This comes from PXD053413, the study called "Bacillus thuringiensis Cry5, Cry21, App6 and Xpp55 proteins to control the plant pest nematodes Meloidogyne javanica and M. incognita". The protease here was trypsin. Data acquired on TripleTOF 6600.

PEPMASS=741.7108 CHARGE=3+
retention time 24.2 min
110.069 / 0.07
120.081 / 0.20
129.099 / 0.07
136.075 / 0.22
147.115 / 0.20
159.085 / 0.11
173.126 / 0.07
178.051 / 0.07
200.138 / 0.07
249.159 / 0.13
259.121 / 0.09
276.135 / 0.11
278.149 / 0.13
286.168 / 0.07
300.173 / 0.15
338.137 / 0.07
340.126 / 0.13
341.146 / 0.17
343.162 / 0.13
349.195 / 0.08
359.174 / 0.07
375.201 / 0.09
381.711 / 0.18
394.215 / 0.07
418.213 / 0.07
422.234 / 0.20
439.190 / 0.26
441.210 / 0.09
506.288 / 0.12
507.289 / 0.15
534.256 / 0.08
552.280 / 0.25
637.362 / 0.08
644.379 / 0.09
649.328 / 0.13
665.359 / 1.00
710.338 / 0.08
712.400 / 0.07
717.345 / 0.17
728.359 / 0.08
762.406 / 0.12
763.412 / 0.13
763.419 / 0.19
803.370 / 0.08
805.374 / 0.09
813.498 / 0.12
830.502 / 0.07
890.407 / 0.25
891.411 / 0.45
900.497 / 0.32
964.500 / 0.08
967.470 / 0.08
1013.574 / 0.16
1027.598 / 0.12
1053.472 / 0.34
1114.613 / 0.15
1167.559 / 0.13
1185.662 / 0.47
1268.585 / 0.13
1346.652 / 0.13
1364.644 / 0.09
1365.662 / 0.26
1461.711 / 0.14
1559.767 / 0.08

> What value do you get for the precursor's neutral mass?
Neutral mass: 2222.111 Da; formula: (m/z − 1.00728) × 3.

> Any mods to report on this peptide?
Modifications to report: none.

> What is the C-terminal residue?
Lysine, written K.

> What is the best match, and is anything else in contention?
- SDHVLLPPPTLYSSYMFQK [99%]

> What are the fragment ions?
* 110.069 = imm. H
* 120.081 = imm. F
* 136.075 = imm. Y
* 147.115 = y1
* 338.137 = int(YSS)
* 340.126 = b3
* 381.711 = b7++
* 422.234 = y3
* 439.190 = b4
* 552.280 = b5
* 637.362 = a6
* 665.359 = b6
* 762.406 = b7
* 803.370 = y6
* 890.407 = y7
* 1053.472 = y8
* 1346.652 = y11-H2O
* 1364.644 = y11
* 1461.711 = y12

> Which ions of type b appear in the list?
b3, b4, b5, b6 and b7.